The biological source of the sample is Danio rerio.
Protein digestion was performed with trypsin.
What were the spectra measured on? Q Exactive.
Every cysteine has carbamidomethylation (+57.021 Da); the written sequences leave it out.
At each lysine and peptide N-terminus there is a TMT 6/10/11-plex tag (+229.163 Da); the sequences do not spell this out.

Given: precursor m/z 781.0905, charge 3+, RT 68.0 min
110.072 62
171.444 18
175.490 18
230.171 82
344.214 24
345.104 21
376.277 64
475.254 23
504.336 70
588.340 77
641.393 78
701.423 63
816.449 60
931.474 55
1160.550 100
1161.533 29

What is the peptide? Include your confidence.
NMILDDGGDLTNLVHQK
Confidence: very high, 99%

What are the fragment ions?
y1 at 376.277, y2 at 504.336, y3 at 641.393, b1 at 344.214, b2 at 475.254, b3 at 588.340, b4 at 701.423, b5 at 816.449, b6 at 931.474, b9 at 1160.550, int(DDGG) at 345.104, immonium H at 110.072, intact tag at 230.171

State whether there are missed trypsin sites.
None were missed.

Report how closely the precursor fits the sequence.
The calculated m/z comes out at 781.0911, for an error of -0.7 ppm.